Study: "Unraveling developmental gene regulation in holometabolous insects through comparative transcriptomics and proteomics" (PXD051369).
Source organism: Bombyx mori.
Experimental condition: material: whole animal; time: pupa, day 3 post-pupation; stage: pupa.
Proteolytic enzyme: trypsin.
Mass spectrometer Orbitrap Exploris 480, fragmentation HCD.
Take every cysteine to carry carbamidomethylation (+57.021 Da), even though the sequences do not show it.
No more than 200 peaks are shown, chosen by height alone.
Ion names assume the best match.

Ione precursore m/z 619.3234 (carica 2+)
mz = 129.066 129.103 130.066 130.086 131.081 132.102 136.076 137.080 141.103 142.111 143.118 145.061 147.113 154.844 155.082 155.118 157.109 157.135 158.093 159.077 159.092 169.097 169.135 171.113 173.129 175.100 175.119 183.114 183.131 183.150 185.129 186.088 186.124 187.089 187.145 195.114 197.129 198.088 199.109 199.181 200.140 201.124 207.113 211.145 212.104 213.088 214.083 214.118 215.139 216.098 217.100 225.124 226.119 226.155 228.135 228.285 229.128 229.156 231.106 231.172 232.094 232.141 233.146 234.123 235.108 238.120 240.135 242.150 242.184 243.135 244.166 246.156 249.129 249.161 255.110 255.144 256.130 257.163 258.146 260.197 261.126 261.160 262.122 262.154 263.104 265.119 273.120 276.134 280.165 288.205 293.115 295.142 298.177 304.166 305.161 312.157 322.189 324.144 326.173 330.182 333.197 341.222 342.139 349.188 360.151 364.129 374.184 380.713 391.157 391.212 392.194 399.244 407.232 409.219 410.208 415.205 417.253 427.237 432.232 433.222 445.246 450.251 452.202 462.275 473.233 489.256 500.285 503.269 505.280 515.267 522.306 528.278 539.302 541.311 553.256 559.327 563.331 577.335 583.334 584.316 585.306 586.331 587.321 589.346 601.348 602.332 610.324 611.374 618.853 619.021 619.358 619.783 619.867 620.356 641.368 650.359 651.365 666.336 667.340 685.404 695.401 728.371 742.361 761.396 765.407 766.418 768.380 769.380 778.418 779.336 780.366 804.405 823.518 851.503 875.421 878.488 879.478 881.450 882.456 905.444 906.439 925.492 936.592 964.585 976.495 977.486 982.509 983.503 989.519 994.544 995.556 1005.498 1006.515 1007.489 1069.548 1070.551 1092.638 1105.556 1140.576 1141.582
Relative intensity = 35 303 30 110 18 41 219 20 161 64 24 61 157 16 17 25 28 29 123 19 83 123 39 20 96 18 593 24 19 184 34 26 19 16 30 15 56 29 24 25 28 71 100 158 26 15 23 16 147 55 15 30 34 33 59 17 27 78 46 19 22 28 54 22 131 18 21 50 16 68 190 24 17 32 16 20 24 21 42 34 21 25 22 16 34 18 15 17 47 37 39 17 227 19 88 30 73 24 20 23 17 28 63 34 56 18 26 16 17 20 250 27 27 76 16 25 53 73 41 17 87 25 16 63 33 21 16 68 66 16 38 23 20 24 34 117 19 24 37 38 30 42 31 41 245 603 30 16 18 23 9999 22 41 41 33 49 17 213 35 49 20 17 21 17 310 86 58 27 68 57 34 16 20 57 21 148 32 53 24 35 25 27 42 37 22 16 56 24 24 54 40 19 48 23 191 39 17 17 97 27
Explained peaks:
175.12 y1+ +R
246.16 y2+ +A
432.23 y3+ +W
503.27 y4+ +A
666.34 y5+ +Y
765.41 y6+ +V
878.49 y7+ +I
145.06 b2+ +SG
232.09 b3+ +S
360.15 b4+ +Q
473.23 b5+ +I
157.11 y1-H2O+
158.09 y1-NH3+
229.13 y2-NH3+
415.21 y3-NH3+
989.52 y8-NH3+
214.08 b3-H2O+
342.14 b4-H2O+
610.32 p-H2O++
255.11 int(GSQ-H2O)
273.12 int(GSQ)
136.08 imm(Y)
159.09 imm(W)
137.08 imm(Y) iso1
667.34 y5+ iso1
Likeliest peptide: SGSQIVYAWAR 0.99
Formula: C56H84N16O16; Monoisotopic mass: 1236.6251 Da; Mass error: +5.8 ppm; Share of listed intensity explained: 11%; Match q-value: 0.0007; Source protein: peptidylglycine monooxygenase (A0A8R1WP24); Precursor neutral mass: 1236.632 Da; Order taken from the database: S1-G2
Probable second peptide in the scan: RLEEIPLLQK (2+), giving y1+ 147.11, b4+ 528.28, b7+ 851.50, b8+ 964.59, b9+ 1092.64